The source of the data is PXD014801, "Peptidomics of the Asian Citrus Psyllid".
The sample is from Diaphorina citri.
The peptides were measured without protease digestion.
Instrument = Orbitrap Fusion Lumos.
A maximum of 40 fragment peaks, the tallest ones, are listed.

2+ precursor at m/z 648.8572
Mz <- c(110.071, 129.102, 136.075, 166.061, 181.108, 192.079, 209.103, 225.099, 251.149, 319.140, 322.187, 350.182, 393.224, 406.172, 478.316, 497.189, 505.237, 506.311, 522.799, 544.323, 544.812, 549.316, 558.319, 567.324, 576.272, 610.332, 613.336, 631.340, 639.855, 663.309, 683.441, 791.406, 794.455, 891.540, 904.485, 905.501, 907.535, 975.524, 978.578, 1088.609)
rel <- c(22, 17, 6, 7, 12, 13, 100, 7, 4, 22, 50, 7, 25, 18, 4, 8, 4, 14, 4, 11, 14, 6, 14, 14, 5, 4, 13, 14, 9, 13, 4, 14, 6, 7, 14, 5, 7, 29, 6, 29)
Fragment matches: 319.140 is y2 +HY, 406.172 is y3 +S, 505.237 is y4 +V, 576.272 is y5 +A, 663.309 is y6 +S, 791.406 is y7 +K, 904.485 is y8 +L, 975.524 is y9 +A, 1088.609 is y10 +L, 544.812 is y10(2+), 613.336 is y11(2+) +H, 209.103 is b2 +AH, 322.187 is b3 +L, 393.224 is b4 +A, 506.311 is b5 +L, 891.540 is b9, 978.578 is b10 +S, 558.319 is b11(2+) +H, 549.316 is b11-H2O(2+), 181.108 is a2, 478.316 is a5, 639.855 is prec-H2O(2+), 225.099 is internal SH, 251.149 is internal HL, 110.071 is imm. H, 136.075 is imm. Y
Proposed peptide: AHLALKSAVSHY
Estimated probability: 0.99
Formula: C59H93N17O16
Precursor error: +0.9 ppm
Share of listed intensity explained: 79%
Bond coverage: 11 of 11
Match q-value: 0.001
Protein's organism: Diaphorina citri
Observed mass: 1295.700 Da
Order not shown by the fragments: none